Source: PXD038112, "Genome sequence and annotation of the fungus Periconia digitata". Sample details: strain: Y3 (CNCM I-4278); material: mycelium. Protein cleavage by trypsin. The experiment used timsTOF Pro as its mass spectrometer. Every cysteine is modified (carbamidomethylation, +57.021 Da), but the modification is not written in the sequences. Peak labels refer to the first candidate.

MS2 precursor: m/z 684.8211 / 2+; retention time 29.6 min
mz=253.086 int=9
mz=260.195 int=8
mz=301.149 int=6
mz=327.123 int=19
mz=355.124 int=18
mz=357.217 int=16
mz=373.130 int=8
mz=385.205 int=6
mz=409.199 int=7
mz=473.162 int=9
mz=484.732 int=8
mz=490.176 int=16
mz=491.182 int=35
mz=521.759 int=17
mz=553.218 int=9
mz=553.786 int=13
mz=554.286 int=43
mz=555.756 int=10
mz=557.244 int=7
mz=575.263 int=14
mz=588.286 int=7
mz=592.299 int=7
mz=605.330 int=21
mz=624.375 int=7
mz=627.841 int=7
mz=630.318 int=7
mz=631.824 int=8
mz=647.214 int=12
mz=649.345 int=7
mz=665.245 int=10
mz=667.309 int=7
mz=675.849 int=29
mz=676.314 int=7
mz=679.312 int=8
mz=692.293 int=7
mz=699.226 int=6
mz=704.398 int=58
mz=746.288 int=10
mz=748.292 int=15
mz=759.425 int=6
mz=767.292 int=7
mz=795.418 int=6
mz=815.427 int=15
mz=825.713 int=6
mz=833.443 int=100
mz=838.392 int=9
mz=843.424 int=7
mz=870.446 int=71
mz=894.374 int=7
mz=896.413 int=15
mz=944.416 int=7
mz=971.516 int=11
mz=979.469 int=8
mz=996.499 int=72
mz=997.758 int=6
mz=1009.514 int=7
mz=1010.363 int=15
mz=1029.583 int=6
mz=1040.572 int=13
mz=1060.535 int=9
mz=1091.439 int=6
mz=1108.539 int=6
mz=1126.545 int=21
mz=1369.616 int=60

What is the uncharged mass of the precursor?
Subtract 1.00728 from the m/z and multiply the result by 2: 1367.628 Da.

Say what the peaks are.
- y2, 260.195
- b3-H2O, 355.124
- b3, 373.130
- y5, 605.330
- b5, 665.245
- p-NH3(2+), 676.314
- y6, 704.398
- b6-H2O, 746.288
- y7-H2O, 815.427
- y7, 833.443
- y8-NH3, 979.469
- y8, 996.499
- b8, 1010.363
- b9-H2O, 1091.439
- y9-NH3, 1108.539

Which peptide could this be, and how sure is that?
ENEYEVDMVLK, 99%

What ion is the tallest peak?
You are looking at y7 at m/z 833.443, which corresponds to the last 7 residues (EVDMVLK), charge 1+.